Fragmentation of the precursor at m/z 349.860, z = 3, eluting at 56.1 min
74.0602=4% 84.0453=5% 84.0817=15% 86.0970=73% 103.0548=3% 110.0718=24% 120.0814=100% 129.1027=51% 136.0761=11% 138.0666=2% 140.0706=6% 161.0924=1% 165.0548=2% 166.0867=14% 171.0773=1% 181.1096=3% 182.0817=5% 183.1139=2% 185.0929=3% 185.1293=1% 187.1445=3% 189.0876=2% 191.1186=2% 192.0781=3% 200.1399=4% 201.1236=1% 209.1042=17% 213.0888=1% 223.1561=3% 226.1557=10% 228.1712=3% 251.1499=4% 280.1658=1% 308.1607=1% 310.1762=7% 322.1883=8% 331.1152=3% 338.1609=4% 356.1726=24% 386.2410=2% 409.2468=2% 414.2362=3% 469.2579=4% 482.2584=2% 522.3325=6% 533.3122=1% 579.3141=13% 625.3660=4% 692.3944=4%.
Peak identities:
* 166.0867 = y_1 +F
* 482.2584 = y_4 +KST
* 579.3141 = y_5 +P
* 692.3944 = y_6 +L
* 356.1726 = b_3 +FAH
* 469.2579 = b_4 +L
* 338.1609 = b_3-H2O
* 191.1186 = a_2
* 161.0924 = int(ST-CO)
* 171.0773 = int(ST-H2O)
* 181.1096 = int(AH-CO)
* 189.0876 = int(ST)
* 209.1042 = int(AH)
* 223.1561 = int(HL-CO)
* 226.1557 = int(PK)
* 251.1499 = int(HL)
* 322.1883 = int(AHL)
* 414.2362 = int(PKST)
* 74.0602 = T immonium
* 84.0817 = K-NH3 immonium
* 86.0970 = L/I immonium
* 110.0718 = H immonium
* 120.0814 = F immonium
Putative peptide: FAHLPKSTF
Probability: 98%
Next best: none
Elemental formula: C51H74N12O12 | Calculated mass: 1046.5549 Da | Matched intensity: 72% | Cleavages seen: 4 of 8 | Taxon: Homo sapiens | Measured neutral mass: 1046.558 Da | Order not shown by the fragments: F1-H3, K6-T8

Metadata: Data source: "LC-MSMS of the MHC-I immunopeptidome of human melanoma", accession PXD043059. Material from Homo sapiens was analysed. Sample details: extract: MHC class I immunoprecipitated peptides. There was no protease digestion in this experiment. Measured on orbitrap.